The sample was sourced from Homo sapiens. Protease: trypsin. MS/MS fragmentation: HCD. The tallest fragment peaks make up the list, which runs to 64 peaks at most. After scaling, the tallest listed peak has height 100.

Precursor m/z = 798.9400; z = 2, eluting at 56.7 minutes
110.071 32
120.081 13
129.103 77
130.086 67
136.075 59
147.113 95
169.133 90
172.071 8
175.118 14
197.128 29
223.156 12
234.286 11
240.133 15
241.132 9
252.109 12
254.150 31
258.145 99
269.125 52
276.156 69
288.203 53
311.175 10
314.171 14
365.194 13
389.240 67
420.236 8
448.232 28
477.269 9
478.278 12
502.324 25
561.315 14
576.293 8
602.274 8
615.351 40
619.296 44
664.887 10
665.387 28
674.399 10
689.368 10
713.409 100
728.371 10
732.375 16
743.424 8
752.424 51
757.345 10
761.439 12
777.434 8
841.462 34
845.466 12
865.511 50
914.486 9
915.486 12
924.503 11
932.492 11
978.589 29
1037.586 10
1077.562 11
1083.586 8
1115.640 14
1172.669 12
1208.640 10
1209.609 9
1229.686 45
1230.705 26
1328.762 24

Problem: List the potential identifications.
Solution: {"[+43.0058]-GAPVGGHILSYLLEK": "99%"}

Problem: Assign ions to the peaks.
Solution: [(713.409, "y13^2+"), (258.145, "y2-H2O"), (147.113, "y1"), (169.133, "int. PV-CO"), (129.103, "y1-H2O"), (276.156, "y2"), (389.240, "y3"), (130.086, "y1-NH3"), (136.075, "immonium Y"), (269.125, "b3"), (752.424, "y6"), (865.511, "y7"), (1229.686, "y11"), (619.296, "b7"), (615.351, "y11^2+"), (110.071, "immonium H"), (254.150, "int. PVG"), (978.589, "y8"), (197.128, "int. PV"), (448.232, "int. PVGGH"), (665.387, "y5"), (502.324, "y4"), (1328.762, "y12"), (732.375, "b8"), (1115.640, "y9"), (561.315, "int. PVGGHI"), (365.194, "int. GGHI"), (845.466, "b9"), (252.109, "int. GGH"), (1172.669, "y10"), (932.492, "b10"), (1077.562, "b11-H2O"), (664.887, "y12^2+"), (1208.640, "b12"), (477.269, "int. ILSY"), (241.132, "a3"), (914.486, "b10-H2O"), (172.071, "b2")]